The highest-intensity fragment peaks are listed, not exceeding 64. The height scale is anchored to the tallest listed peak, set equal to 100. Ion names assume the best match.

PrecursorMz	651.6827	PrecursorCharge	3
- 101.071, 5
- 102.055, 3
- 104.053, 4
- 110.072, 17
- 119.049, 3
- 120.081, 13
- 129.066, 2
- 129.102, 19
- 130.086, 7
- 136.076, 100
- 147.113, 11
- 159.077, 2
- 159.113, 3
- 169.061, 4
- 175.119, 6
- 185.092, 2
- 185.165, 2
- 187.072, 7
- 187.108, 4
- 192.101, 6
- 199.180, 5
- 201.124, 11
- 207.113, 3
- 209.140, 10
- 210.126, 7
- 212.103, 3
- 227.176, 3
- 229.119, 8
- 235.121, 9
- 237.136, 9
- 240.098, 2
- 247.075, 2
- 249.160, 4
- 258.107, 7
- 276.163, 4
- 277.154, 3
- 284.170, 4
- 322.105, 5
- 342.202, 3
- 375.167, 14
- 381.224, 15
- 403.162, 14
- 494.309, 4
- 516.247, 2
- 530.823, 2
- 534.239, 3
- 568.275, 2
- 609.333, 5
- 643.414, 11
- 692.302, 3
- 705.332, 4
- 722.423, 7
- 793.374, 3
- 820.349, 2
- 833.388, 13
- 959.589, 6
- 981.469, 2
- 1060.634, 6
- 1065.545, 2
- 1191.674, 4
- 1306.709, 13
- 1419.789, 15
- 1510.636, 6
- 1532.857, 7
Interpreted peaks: y1 +K 147.11; y6 643.41; y9 +TSK 959.59; y10 +T 1060.63; y10++ 530.82; y11 +M 1191.67; y12 +D 1306.71; y13 +I 1419.79; y14 +L 1532.86; b2 +EG 187.07; b3 +A 258.11; y1-H2O 129.10; y1-NH3 130.09; b2-H2O 169.06; b3-H2O 240.10; b4-H2O 403.16; b5-H2O 516.25; a1 102.06; a2 159.08; internal GA-CO 101.07; internal GA 129.07; internal PS 185.09; internal LI-CO 199.18; internal SL 201.12; internal LI 227.18; internal ID 229.12; internal DM 247.08; internal YL-CO 249.16; internal YL 277.15; internal LID 342.20; immonium M 104.05; immonium Y 136.08
Rank 1: EGAYLIDMTTSKPSLAKK, very strong
Calculated monoisotopic mass: 1952.0289 Da | Precursor error: -1.3 ppm | Explained intensity: 60% | Bond coverage: 10 of 17 | Protein: Uncharacterized oxidoreductase YkwC (ykwC, O34948) | Location: 88-105 | Protein's organism: Bacillus subtilis | Measured neutral mass: 1952.026 Da | Order not shown by the fragments: E1-G2, T10-K12, P13-K17

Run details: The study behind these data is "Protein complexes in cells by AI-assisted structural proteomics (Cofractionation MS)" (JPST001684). Sample organism: Bacillus subtilis subsp. subtilis str. 168. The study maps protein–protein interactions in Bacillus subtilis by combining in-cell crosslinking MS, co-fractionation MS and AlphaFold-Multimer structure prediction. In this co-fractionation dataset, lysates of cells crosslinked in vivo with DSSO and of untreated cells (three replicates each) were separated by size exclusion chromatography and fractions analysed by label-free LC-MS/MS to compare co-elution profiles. Sample conditions: strain: 168. Protease used: trypsin. The peptides were measured on Q Exactive.